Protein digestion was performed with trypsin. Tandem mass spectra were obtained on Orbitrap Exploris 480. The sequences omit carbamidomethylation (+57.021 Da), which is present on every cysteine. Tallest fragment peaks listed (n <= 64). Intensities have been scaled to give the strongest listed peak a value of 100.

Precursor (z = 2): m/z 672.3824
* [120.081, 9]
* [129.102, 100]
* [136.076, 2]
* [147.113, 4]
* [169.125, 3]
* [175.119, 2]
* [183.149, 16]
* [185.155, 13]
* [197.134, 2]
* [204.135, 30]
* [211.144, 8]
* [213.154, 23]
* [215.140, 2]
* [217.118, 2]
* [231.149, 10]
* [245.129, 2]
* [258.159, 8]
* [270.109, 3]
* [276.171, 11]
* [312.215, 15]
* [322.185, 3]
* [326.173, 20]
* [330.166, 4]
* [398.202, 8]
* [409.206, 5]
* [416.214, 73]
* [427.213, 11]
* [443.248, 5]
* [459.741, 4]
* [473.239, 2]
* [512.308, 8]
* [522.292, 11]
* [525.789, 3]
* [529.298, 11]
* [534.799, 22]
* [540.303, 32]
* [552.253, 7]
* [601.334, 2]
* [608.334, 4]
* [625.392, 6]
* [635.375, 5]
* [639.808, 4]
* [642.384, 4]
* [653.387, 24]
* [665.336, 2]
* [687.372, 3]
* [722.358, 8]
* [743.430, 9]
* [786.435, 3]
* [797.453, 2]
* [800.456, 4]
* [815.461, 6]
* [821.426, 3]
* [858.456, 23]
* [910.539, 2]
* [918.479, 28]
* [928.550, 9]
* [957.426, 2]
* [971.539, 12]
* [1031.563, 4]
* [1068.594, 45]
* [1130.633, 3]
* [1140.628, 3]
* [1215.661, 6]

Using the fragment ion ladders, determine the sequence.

The precursor is at m/z 672.3824, its charge is 2+, and its neutral mass is 1342.750 Da.

y ladder, starting at 19.018 for water plus a proton, read from the C-terminus:
y1 147.113: +128.095 = K
y2 204.135: +57.022 = G
y4 416.214: +212.079 = a gap that may be D + P (this step gives no order)
y5 529.298: +113.084 = L/I
y6 642.384: +113.086 = L/I
y7 743.430: +101.046 = T
y8 858.456: +115.026 = D
y9 971.539: +113.083 = L/I
y10 1068.594: +97.055 = P
y11 1215.661: +147.067 = F
The whole peptide (MH+) lies 128.10 above the last y ion, matching K

b series, read from the N-terminus, starting from a proton (1.007):
b2 276.171: +275.164 = a gap that may be F + K (this step gives no order)
b? 601.334: +325.163 = a gap (residues unknown)
b? 815.461: +214.127 = a gap that may be L/I + T (this step gives no order)
b? 928.550: +113.089 = L/I
b? 1140.628: +212.078 = a gap that may be D + P (this step gives no order)
Last b ion to whole peptide (MH+, less water): 185.12 = a gap that may be G + K (this step gives no order)

From these steps alone: KFPLDTLL<gap 212.078>GK. Leu and Ile weigh the same, so both are written L.

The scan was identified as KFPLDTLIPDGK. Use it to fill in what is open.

212.078 Da is PD, whose residues add up to 212.080.
Calculated mass 1342.750 Da; observed 1342.750 Da.

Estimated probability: 99%
What each peak is: y1+ at 147.11, y2+ at 204.14, y4+ at 416.21, y5+ at 529.30, y6+ at 642.38, y7+ at 743.43, y8+ at 858.46, y9+ at 971.54, y10+ at 1068.59, y10++ at 534.80, y11+ at 1215.66, y11++ at 608.33, b2+ at 276.17, b5+ at 601.33, b7+ at 815.46, b8+ at 928.55, b10+ at 1140.63, y1-H2O+ at 129.10, y4-H2O+ at 398.20, b2-H2O+ at 258.16, b7-H2O+ at 797.45, b8-H2O+ at 910.54, internal-PL-CO at 183.15, internal-PL at 211.14, internal-TL at 215.14, internal-FP at 245.13, internal-PDG at 270.11, internal-PLD at 326.17, internal-LDT at 330.17, internal-LDTL at 443.25, internal-FPLD at 473.24, internal-PLDTL at 540.30, internal-PLDTLI at 653.39, immonium F at 120.08